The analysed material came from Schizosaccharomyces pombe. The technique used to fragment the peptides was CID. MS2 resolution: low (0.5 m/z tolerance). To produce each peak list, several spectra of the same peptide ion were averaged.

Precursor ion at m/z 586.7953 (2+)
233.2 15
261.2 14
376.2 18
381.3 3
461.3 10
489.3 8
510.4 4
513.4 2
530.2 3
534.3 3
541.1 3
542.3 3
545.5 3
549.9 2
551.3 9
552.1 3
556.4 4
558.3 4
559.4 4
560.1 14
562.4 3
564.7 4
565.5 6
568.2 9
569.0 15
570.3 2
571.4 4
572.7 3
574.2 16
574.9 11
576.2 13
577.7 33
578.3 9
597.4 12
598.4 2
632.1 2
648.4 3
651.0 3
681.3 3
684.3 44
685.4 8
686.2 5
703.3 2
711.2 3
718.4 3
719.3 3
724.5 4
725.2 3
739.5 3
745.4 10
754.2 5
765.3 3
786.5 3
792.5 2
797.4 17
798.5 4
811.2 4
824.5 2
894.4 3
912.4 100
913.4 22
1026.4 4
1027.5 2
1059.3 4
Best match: LFDLSSEYAK
Est. probability: 99%
PTMs: none; Formula: C54H81N11O18; Share of listed intensity explained: 63%; From protein: RNA-binding protein involved in heterochromatin assembly dri1 (dri1, O13801); Protein's organism: Schizosaccharomyces pombe
Labelled peaks: y3 381.3, y4 510.4, y5 597.4, y6 684.3, y7 797.4, y8 912.4, y9++ 530.2, b2 261.2, b3 376.2, b4 489.3, b5 576.2, b7 792.5, b9 1026.4, y8-H2O 894.4, b5-H2O 558.3, a2 233.2, a4 461.3, parent-H2O++ 577.7, y5 iso1 598.4, y6 iso1 685.4, y7 iso1 798.5, y8 iso1 913.4, b9 iso1 1027.5